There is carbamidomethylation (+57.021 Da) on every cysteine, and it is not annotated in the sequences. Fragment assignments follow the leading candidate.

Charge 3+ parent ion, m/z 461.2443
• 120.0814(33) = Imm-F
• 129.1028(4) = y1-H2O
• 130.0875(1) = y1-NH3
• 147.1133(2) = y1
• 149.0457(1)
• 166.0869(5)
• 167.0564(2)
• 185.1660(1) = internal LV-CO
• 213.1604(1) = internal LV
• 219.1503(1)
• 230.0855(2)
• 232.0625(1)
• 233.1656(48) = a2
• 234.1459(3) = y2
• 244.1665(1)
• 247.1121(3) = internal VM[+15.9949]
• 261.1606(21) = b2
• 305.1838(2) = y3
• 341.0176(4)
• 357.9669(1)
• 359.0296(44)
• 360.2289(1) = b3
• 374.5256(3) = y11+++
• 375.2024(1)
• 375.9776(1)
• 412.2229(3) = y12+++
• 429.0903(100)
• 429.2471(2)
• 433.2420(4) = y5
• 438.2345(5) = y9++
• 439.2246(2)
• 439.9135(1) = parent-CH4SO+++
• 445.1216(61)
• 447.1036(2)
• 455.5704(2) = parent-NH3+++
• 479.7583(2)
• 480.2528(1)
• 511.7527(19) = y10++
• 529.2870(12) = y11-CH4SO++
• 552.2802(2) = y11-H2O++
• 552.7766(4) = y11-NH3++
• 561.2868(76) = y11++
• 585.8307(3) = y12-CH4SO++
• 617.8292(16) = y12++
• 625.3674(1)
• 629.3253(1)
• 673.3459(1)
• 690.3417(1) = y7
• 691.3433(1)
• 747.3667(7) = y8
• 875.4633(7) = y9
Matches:
  FLVM[+15.9949]KGQEGAASK - high, 99%
Elemental formula: C60H100N16O19S
Precursor mass error: +2.8 ppm
Bond coverage: 10 of 12
Order not fixed by the main ion series: Q7-E8, G9-A10

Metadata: Derived from Homo sapiens. Digested with trypsin. MS2 fragmentation method: HCD.